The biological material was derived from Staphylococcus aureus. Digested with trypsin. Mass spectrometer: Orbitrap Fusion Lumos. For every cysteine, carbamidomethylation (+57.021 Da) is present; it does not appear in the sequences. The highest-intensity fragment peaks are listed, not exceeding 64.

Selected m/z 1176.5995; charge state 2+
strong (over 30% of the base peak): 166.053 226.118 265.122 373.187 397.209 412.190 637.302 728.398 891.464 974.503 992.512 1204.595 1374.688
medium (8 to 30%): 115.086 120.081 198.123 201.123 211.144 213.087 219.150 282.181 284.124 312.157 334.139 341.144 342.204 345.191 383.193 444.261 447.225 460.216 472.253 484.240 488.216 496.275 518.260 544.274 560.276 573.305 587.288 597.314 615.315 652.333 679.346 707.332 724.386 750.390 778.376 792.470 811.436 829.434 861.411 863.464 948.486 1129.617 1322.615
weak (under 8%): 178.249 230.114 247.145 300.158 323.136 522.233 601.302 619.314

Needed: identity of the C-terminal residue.
M, methionine.

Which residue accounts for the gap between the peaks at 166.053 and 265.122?
The observed gap, 99.069, agrees with the residue mass of valine (V), 99.068.

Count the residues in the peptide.
The peptide has 21 residues.

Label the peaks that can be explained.
166.053 [y1 +M(ox)], 265.122 [y2 +V], 412.190 [y3 +F], 637.302 [y5 +PQ], 560.276 [b5], 707.332 [b6 +F], 778.376 [b7 +A], 891.464 [b8 +L], 992.512 [b9 +T], 1204.595 [b11 +PD], 1374.688 [b13 +VA], 201.123 [y2-64], 573.305 [y5-64], 974.503 [b9-18], 679.346 [a6], 863.464 [a8], 282.181 [int. PLA], 300.158 [int. LAD], 312.157 [int. PDV], 334.139 [int. ADF], 341.144 [int. DPQ], 342.204 [int. IID], 373.187 [int. PQF], 383.193 [int. PDVA], 397.209 [int. PLAD], 447.225 [int. LADF], 472.253 [int. PQFV], 488.216 [int. DPQF], 496.275 [int. PDVAI], 544.274 [int. PLADF], 615.315 [int. PLADFA], 120.081 [immonium F]

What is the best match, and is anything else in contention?
YPLADFALTPDVAIIDPQFVM(ox) - 0.98

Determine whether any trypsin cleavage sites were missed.
None were missed.

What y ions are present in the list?
y1, y2, y3 and y5.